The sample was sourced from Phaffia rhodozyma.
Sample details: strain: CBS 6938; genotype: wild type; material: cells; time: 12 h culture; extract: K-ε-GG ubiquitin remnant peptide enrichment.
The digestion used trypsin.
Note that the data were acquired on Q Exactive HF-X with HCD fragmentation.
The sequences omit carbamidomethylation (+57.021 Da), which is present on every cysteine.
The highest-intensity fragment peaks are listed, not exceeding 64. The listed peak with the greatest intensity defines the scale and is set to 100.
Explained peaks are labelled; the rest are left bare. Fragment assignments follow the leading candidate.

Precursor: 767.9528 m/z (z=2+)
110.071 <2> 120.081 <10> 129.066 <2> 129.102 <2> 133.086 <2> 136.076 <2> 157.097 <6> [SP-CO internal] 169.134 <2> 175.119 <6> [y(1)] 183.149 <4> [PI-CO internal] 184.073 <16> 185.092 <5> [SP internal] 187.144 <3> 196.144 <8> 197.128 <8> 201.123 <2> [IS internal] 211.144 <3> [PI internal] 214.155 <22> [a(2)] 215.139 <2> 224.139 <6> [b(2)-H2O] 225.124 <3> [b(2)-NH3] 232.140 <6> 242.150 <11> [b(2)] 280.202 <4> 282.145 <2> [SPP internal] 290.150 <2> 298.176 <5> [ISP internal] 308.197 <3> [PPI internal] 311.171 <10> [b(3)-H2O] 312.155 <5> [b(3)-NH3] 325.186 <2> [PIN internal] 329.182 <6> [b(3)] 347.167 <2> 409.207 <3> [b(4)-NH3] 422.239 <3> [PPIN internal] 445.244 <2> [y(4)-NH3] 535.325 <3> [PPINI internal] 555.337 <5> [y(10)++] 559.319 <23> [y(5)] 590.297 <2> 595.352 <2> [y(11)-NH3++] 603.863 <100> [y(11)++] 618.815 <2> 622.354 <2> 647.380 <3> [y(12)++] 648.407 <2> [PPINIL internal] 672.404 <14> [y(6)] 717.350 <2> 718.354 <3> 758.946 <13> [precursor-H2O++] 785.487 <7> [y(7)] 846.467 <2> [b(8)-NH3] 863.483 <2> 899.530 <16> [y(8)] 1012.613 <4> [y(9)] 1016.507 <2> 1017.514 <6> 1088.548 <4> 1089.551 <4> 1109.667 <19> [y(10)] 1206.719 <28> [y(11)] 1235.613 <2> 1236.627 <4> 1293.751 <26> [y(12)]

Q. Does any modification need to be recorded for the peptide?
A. Modifications to report: none.

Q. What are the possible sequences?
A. QISPPINILPSLSR
Certainty: 0.99

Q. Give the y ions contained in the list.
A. y1, y5, y6, y7, y8, y9, y10, y11 and y12.

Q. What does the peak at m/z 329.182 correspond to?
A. m/z 329.182 is b(3): the first 3 residues (QIS), charge 1+.

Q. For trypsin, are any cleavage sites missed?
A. The peptide contains none.